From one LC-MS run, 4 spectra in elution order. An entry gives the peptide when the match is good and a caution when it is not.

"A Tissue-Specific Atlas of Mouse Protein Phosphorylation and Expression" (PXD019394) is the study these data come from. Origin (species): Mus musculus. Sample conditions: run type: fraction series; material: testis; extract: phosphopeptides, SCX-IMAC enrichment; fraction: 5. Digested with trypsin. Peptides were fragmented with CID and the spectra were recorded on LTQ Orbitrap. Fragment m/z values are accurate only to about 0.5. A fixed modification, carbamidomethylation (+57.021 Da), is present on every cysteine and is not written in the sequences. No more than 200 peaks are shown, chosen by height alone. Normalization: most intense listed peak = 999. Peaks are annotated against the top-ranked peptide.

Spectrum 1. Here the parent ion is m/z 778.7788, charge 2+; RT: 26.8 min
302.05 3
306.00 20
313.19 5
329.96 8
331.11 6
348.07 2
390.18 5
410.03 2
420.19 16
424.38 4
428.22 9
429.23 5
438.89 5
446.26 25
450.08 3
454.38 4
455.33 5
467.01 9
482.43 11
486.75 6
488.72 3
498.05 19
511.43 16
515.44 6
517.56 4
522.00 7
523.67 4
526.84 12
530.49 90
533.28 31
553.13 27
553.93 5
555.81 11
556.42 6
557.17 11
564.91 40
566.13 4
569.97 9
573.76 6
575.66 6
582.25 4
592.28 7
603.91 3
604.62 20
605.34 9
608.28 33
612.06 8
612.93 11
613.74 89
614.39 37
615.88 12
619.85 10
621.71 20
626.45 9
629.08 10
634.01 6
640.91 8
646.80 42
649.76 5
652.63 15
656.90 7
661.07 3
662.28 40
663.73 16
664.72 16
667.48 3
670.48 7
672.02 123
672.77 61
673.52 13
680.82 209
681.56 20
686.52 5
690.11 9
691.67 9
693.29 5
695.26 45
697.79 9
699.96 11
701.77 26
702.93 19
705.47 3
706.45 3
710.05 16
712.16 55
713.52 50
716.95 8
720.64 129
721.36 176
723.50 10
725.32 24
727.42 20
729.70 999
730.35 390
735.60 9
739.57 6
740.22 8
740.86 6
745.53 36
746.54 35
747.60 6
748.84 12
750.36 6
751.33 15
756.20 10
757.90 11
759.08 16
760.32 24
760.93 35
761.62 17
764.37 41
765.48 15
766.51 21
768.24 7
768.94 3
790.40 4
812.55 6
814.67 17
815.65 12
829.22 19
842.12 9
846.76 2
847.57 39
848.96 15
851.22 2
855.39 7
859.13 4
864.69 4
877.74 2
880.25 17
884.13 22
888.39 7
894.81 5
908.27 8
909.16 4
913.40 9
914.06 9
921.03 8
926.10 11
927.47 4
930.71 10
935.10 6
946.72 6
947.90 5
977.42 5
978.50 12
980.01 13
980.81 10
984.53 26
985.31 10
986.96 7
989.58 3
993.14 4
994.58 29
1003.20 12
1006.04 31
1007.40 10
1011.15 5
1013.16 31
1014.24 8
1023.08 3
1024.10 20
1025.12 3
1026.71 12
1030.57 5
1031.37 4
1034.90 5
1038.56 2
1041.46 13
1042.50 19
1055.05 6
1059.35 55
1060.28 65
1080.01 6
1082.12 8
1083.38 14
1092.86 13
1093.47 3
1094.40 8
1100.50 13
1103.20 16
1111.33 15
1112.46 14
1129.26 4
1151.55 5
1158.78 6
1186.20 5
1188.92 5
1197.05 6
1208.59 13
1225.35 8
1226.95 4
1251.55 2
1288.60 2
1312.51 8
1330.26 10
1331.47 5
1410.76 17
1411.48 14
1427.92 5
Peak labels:
| m/z | ion |
|---|---|
| 446.26 | y4 |
| 530.49 | y10^2+ |
| 533.28 | y5 |
| 564.91 | y11-98^2+ |
| 613.74 | y11^2+ |
| 662.28 | y6 |
| 695.26 | y12^2+ |
| 729.70 | prec-98^2+ |
| 847.57 | y8 |
| 1013.16 | b9-98 |
| 1014.24 | b9-98 13C |
| 1024.10 | b8 |
| 1025.12 | b8 13C |
| 1059.35 | y10 |
Suggested sequence: S[+79.9663]YS[+79.9663]PDGKESPSDK (98%)
Formula: C58H91N15O31P2
Monoisotopic mass: 1555.5481 Da
Precursor error: -3.2 ppm

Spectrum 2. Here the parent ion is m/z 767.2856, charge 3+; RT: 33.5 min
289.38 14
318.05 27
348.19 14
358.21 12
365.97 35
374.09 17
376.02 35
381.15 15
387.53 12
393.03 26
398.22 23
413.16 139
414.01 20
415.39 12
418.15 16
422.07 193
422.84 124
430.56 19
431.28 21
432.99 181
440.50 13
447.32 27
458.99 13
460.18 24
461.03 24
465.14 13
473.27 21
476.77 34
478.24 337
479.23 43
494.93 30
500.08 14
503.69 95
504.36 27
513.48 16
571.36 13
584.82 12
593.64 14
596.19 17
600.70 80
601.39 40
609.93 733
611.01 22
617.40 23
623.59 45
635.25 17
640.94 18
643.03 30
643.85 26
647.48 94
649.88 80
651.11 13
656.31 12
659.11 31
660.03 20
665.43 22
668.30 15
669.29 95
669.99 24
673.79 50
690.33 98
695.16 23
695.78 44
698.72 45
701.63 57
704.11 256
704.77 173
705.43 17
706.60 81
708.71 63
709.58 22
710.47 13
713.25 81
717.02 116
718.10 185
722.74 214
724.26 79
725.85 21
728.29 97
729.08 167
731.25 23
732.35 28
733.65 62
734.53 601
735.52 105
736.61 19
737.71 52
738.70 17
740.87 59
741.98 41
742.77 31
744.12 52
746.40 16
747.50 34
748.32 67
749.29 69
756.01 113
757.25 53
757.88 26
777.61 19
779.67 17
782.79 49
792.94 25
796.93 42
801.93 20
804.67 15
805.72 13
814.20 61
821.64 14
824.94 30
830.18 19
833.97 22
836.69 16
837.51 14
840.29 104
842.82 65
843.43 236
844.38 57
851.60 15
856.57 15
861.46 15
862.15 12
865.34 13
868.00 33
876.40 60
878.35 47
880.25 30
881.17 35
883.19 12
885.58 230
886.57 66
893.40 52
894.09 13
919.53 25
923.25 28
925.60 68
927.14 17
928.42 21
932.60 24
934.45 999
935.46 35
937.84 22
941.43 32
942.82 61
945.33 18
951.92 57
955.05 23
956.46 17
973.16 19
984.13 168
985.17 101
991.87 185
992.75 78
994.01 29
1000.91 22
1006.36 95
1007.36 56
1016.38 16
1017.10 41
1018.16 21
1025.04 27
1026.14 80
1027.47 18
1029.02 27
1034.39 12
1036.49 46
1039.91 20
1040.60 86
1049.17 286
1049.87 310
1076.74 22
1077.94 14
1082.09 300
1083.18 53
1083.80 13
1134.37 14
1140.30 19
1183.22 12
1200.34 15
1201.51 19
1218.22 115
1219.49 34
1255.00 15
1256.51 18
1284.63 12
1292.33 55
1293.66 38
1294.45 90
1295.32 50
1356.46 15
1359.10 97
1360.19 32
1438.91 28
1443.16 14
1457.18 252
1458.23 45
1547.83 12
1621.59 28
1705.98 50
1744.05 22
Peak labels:
| m/z | ion |
|---|---|
| 318.05 | b3 |
| 422.07 | y7^2+ |
| 432.99 | b4 |
| 478.24 | y4 |
| 479.23 | y4 13C |
| 503.69 | y8^2+ |
| 609.93 | y10^2+ |
| 647.48 | b11^2+ |
| 659.11 | y5 |
| 713.25 | y12-18^2+ |
| 722.74 | y12^2+ |
| 734.53 | prec-98^3+ |
| 843.43 | y7 |
| 844.38 | y7 13C |
| 885.58 | y14^2+ or y15-98^2+ |
| 934.45 | y15^2+ |
| 984.13 | b9-98 |
| 985.17 | b9-98 13C |
| 991.87 | y16^2+ |
| 1006.36 | y8 |
| 1007.36 | y8 13C |
| 1049.87 | y17^2+ |
| 1082.09 | b9 |
| 1083.18 | b9 13C |
| 1218.22 | y10 |
| 1294.45 | b11 |
| 1295.32 | b11 13C |
| 1457.18 | b12 |
| 1458.23 | b12 13C |
Suggested sequence: AMDDPCS[+79.9663]PQPDYPST[+79.9663]PPHK (80%); AMDDPCS[+79.9663]PQPDYPS[+79.9663]TPPHK (15%)

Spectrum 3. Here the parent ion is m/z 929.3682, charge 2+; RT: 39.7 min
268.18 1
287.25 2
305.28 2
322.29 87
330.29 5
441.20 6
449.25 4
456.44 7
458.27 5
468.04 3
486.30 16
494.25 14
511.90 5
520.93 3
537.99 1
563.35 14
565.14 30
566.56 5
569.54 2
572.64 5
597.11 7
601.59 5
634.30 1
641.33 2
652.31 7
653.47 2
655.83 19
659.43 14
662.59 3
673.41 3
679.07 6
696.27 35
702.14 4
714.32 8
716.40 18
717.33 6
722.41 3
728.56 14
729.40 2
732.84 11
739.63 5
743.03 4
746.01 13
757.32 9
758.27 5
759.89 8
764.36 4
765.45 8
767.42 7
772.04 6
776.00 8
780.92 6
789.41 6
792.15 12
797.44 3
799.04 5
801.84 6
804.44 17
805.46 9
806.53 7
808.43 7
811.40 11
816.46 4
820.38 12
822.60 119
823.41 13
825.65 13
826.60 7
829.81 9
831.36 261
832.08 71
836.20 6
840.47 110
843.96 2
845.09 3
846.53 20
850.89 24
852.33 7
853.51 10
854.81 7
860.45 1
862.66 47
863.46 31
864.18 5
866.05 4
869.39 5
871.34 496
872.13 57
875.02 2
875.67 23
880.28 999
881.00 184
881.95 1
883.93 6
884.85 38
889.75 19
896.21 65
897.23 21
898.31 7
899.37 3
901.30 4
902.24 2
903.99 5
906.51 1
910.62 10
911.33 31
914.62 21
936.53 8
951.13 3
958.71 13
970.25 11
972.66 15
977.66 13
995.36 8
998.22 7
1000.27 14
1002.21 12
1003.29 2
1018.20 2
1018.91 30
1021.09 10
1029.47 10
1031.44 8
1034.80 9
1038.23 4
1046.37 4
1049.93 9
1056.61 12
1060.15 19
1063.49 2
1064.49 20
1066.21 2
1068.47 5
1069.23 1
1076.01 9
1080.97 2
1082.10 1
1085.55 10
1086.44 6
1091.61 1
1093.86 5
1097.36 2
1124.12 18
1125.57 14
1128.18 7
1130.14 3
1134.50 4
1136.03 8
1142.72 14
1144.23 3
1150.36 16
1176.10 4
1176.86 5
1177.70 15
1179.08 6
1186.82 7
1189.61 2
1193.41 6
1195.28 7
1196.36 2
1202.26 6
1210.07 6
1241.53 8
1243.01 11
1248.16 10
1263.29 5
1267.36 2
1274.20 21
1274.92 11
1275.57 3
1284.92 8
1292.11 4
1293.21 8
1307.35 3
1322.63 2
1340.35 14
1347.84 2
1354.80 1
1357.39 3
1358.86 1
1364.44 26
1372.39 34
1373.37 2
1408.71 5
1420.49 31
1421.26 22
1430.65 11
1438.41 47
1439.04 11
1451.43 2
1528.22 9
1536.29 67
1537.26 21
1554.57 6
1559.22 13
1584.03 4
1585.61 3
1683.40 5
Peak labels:
| m/z | ion |
|---|---|
| 322.29 | y2 |
| 696.27 | y6 |
| 880.28 | prec-98^2+ |
| 896.21 | a8 |
| 1274.20 | y12-98 |
| 1364.44 | b12 |
| 1372.39 | y12 |
| 1373.37 | y12 13C |
| 1438.41 | b14-98 |
| 1536.29 | b14 |
| 1537.26 | b14 13C |
Suggested sequence: SLERPS[+79.9663]SSAS[+79.9663]MAGDFR (35%); SLERPSS[+79.9663]SAS[+79.9663]MAGDFR (30%); SLERPSSS[+79.9663]AS[+79.9663]MAGDFR (15%); SLERPS[+79.9663]SS[+79.9663]ASMAGDFR (5%)

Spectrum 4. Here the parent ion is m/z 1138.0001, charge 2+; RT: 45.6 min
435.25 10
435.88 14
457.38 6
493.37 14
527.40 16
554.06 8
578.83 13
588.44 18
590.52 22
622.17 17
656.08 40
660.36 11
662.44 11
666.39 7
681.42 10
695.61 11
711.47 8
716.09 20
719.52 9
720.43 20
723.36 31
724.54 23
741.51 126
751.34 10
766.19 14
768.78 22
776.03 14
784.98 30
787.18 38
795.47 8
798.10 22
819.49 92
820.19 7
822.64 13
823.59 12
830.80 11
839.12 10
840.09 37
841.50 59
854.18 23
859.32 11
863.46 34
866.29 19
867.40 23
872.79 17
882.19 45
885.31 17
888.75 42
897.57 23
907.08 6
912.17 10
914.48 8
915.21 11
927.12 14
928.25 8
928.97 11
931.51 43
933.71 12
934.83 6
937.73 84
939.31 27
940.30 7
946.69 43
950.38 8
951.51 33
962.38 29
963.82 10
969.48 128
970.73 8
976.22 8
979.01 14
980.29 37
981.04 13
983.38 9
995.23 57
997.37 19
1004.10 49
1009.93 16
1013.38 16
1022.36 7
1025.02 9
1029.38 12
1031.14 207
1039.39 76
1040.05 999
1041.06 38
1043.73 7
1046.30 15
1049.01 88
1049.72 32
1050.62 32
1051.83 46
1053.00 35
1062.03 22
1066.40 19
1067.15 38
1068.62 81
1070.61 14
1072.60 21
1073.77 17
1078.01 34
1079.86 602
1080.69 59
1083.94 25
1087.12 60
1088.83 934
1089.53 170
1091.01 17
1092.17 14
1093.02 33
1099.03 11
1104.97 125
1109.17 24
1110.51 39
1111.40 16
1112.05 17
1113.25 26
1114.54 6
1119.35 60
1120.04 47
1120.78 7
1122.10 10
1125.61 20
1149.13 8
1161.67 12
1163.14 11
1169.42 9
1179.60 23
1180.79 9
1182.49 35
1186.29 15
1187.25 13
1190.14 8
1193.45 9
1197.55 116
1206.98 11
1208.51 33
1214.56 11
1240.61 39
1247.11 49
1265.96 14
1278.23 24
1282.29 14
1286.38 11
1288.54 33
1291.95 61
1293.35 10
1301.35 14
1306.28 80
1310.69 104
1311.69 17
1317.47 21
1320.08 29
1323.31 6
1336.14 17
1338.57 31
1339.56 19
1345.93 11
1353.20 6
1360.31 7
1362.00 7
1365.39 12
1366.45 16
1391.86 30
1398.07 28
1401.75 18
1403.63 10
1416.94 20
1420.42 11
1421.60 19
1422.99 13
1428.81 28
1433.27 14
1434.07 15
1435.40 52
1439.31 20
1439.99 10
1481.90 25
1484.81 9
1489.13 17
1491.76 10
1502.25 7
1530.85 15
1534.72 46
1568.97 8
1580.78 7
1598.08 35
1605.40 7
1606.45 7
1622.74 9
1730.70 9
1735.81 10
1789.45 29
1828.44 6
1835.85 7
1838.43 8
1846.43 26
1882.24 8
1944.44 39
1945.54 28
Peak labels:
| m/z | ion |
|---|---|
| 720.43 | y12^2+ |
| 723.36 | y6-18 |
| 741.51 | y6 |
| 784.98 | y13^2+ |
| 819.49 | y14-98^2+ |
| 951.51 | y8-18 |
| 969.48 | y8 |
| 980.29 | b9-98 |
| 1068.62 | y9 |
| 1088.83 | prec-98^2+ |
| 1179.60 | y10-18 |
| 1180.79 | y10-18 13C |
| 1197.55 | y10 |
| 1208.51 | b11-98 |
| 1306.28 | b11 |
| 1310.69 | y11 |
| 1311.69 | y11 13C |
| 1435.40 | b12 |
Suggested sequence: AVDS[+79.9663]SS[+79.9663]EEIEVEVPVVDRR (50%); AVDSS[+79.9663]S[+79.9663]EEIEVEVPVVDRR (35%); AVDS[+79.9663]S[+79.9663]SEEIEVEVPVVDRR (15%)